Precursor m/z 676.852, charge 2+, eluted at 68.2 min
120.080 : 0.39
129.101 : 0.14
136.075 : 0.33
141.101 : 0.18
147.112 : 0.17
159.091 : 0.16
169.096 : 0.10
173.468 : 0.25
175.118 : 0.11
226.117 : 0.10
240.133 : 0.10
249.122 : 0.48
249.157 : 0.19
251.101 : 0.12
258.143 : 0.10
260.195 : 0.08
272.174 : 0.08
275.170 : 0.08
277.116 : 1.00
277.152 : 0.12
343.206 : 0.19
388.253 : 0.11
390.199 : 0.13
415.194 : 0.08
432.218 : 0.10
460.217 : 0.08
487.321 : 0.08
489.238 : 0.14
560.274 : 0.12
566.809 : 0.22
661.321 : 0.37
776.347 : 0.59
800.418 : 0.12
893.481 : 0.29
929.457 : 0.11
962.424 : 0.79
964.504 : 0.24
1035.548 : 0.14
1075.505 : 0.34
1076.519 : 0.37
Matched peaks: 129.101 is y1-H2O, 136.075 is immonium Y, 147.112 is y1, 159.091 is immonium W, 258.143 is y2-NH3, 275.170 is y2, 388.253 is y3, 460.217 is b5, 487.321 is y4, 566.809 is y10 2+, 893.481 is y7, 1035.548 is y9
Call: YGPAAGYWVIQK (confidence 0.99)
PTMs: none; Formula: C66H93N15O16; Explained intensity: 21%; Cleavages seen: 7 of 11; Observed mass: 1351.689 Da; Order not shown by the fragments: Y1-G2, G6-W8
Probably co-isolated: FEIWDTAGQER, 2+, precursor 676.32. Ions: 175.118 is y1, 277.116 is b2, 390.199 is b3, 432.218 is y3, 489.238 is y4, 560.274 is y5, 661.321 is y6, 776.347 is y7, 962.424 is y8, 1075.505 is y9

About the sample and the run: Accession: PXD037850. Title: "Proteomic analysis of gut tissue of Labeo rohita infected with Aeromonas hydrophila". Sample species: Labeo rohita. Sample details: material: intestine tissue; treatment: vehicle (PBS injection); time: 48 hours post infection. Proteins were subjected to digestion with trypsin. Fragmentation: HCD; instrument: Orbitrap Fusion.